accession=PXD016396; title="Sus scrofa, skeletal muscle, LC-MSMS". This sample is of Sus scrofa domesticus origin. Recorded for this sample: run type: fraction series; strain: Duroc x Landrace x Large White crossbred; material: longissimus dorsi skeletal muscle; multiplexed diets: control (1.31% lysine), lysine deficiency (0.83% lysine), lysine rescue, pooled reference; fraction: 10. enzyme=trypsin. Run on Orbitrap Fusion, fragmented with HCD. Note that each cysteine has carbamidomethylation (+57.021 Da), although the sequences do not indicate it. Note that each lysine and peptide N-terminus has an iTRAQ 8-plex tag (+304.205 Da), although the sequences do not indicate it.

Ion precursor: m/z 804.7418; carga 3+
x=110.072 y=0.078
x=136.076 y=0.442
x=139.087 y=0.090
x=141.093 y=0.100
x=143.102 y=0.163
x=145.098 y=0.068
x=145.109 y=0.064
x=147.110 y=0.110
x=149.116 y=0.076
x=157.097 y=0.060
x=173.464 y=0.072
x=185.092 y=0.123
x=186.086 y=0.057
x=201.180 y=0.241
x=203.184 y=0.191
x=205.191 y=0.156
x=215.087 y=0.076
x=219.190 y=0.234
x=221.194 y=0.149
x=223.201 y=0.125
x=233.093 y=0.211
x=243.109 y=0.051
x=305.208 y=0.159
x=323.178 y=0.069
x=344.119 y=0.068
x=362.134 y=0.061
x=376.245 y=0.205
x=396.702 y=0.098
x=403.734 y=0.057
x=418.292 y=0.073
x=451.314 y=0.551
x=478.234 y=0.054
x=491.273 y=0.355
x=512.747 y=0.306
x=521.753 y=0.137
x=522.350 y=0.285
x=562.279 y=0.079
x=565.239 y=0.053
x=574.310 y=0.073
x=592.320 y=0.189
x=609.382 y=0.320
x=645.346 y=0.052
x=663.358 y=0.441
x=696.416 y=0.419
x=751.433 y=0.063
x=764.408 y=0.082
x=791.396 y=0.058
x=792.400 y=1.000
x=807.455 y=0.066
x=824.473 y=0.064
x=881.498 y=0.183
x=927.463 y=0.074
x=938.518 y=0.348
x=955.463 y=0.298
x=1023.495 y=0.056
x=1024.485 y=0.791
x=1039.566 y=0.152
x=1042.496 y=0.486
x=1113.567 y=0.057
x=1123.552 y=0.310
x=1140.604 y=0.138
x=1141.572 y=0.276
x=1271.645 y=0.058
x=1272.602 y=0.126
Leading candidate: ADTAEYSVMTTGGQSSAK (confident)
Theoretical neutral mass: 2411.2100 Da
Intensity explained: 70%
Bond coverage: 17 of 17
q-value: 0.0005
Measured neutral mass: 2411.204 Da
Order taken from the database: none
Peak assignments:
m/z 451.314: y1
m/z 522.350: y2
m/z 609.382: y3
m/z 696.416: y4
m/z 824.473: y5
m/z 881.498: y6
m/z 938.518: y7
m/z 1039.566: y8
m/z 1140.604: y9
m/z 1271.645: y10
m/z 376.245: b1
m/z 491.273: b2
m/z 592.320: b3
m/z 663.358: b4
m/z 792.400: b5
m/z 955.463: b6
m/z 1042.496: b7
m/z 1141.572: b8
m/z 1272.602: b9
m/z 807.455: y5-NH3
m/z 403.734: y5-H2O^2
m/z 574.310: b3-H2O
m/z 645.346: b4-H2O
m/z 1024.485: b7-H2O
m/z 1123.552: b8-H2O
m/z 764.408: a5
m/z 927.463: a6
m/z 1113.567: a8
m/z 186.086: GQ internal
m/z 233.093: MT internal
m/z 243.109: GGQ internal
m/z 136.076: immonium Y